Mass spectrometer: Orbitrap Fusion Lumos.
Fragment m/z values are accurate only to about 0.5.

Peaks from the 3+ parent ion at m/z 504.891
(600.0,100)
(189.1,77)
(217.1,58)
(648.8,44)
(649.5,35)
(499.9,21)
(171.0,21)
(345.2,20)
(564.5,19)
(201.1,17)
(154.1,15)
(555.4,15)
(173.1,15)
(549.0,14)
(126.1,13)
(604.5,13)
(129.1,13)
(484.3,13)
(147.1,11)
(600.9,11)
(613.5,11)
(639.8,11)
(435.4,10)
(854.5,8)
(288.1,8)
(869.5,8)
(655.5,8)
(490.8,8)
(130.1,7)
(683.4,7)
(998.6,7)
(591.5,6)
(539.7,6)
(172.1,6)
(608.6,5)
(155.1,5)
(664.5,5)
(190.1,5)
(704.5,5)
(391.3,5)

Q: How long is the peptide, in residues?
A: 13 residues long.

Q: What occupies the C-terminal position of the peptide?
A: K, lysine.

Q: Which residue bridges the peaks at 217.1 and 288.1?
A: The spacing of 71.0 matches alanine (A), whose residue mass is 71.0.

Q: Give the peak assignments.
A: [(147.1, "y1"), (345.2, "y3"), (173.1, "y3++"), (391.3, "y6++"), (484.3, "y8++"), (549.0, "y9++"), (613.5, "y10++"), (648.8, "y11++"), (217.1, "b2"), (288.1, "b3"), (129.1, "y1-H2O"), (683.4, "y6-H3PO4"), (869.5, "y8-H3PO4"), (435.4, "y8-H3PO4++"), (998.6, "y9-H3PO4"), (499.9, "y9-H3PO4++"), (564.5, "y10-H3PO4++"), (604.5, "y10-H2O++"), (600.0, "y11-H3PO4++"), (639.8, "y11-H2O++"), (704.5, "y12-H2O++"), (189.1, "a2")]

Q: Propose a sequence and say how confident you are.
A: SEAEEGEVRT[Phospho]PTK (prob. 0.95)